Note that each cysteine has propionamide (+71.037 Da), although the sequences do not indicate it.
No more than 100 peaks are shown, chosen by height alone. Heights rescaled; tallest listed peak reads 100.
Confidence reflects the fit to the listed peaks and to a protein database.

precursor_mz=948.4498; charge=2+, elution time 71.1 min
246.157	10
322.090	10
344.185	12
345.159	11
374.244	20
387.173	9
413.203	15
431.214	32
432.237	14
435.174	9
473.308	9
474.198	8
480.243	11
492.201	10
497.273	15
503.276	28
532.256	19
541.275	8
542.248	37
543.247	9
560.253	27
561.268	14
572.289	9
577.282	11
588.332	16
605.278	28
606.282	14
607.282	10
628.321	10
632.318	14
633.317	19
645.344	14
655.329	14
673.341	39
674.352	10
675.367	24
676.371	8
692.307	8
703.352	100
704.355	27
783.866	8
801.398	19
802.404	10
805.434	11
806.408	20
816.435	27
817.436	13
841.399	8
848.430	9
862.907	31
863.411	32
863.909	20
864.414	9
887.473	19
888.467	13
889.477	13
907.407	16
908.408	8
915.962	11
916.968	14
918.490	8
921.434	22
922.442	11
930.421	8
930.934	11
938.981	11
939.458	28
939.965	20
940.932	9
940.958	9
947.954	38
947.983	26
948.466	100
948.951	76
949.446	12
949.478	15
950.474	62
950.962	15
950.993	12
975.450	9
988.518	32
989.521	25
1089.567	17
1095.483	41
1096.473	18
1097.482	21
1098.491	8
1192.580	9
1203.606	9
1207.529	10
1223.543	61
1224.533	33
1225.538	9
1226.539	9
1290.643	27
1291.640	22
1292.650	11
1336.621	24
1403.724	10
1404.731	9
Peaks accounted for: y3 +NLK (374.244), y4 +V (473.308), y5 +D (588.332), y6 +S (675.367), y7 +M (806.408), y8 +D (921.434), y9 +C (1095.483), y10 +Q (1223.543), y11 +I (1336.621), y13^2+ +TE (783.866), b4 (431.214), b5 +E (560.253), b6 +I (673.341), b7 +Q (801.398), b8 +C (975.450), b4-H2O (413.203), b5-H2O (542.248), b6-H2O (655.329), a6 (645.344), LTE internal (344.185), b5-H2O 13C (543.247), y6 13C (676.371), b7 13C (802.404), y8 13C (922.442)
Plausible peptides:
  TDLTEIQCDMSDVNLK, very strong
Theoretical neutral mass: 1894.8652 Da; Precursor error: +10.4 ppm; Intensity explained: 26%; Backbone bonds with an ion: 11 of 15; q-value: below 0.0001; Taxon: Homo sapiens; Measured neutral mass: 1894.885 Da
Probable second peptide in the scan: AVCM(+15.99)LSNTTAIAEAWAR (2+), giving y2 (246.157), b3 (345.159), y3 (432.237), y4 (503.276), b5 (605.278), y5 (632.318), b6 (692.307), y6 (703.352), y7 (816.435), y8 (887.473), b8 (907.407), y9 (988.518), y10 (1089.567), y11 (1203.606), y12 (1290.643), y13 (1403.724)

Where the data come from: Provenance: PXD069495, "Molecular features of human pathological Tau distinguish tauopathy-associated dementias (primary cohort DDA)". The sample analysed here came from Homo sapiens. Sample details: material: cerebral cortex; clinical group: chronic traumatic encephalopathy; extract: sarkosyl-insoluble fraction. Peptides were generated by digestion with trypsin. Instrument: timsTOF Pro.